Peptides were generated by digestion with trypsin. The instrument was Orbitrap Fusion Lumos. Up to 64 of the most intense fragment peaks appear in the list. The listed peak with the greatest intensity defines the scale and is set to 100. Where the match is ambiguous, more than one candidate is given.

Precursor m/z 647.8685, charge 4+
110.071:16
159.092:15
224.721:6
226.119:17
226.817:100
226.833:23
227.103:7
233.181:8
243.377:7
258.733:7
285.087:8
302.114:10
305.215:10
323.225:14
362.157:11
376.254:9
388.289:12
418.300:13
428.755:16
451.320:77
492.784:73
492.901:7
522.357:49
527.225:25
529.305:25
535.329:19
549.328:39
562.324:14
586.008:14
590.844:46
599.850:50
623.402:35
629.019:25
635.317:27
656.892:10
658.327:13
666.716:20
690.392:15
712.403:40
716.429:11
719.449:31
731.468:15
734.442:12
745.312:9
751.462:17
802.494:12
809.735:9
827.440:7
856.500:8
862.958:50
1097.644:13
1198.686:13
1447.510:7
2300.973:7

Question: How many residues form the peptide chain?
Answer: Number of residues: 18.

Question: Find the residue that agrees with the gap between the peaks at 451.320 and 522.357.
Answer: The step is 71.037; alanine (A) has residue mass 71.037 and matches it.

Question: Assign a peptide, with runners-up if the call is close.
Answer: (+304.21)-LVMAHAGITPQWDLQTAK(+304.21)
Estimated probability: 99%
Not ruled out: n/a

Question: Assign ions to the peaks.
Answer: {"y1": 451.320, "y2": 522.357, "y3": 623.402, "y4": 751.462, "b1": 418.300, "b4": 719.449, "b5": 856.500, "b5 2+": 428.755, "b7 2+": 492.784, "b8": 1097.644, "b8 2+": 549.328, "b9": 1198.686, "b9 2+": 599.850, "b11 2+": 712.403, "b13 2+": 862.958, "y4-NH3": 734.442, "b9-H2O 2+": 590.844, "int. PQ": 226.119, "int. WD": 302.114, "int. PQWD": 527.225, "imm(H)": 110.071, "imm(W)": 159.092, "whole tag": 305.215}

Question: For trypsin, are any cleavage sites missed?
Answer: Count: 0.

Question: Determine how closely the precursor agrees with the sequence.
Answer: Against the calculated m/z of 647.8683, the error is +0.3 ppm.

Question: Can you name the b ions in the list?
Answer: b1, b4, b5, b7, b8, b9, b11 and b13.

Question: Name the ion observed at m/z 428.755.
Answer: m/z 428.755 is labelled b5 2+, which refers to the first 5 residues (LVMAH), charge 2+.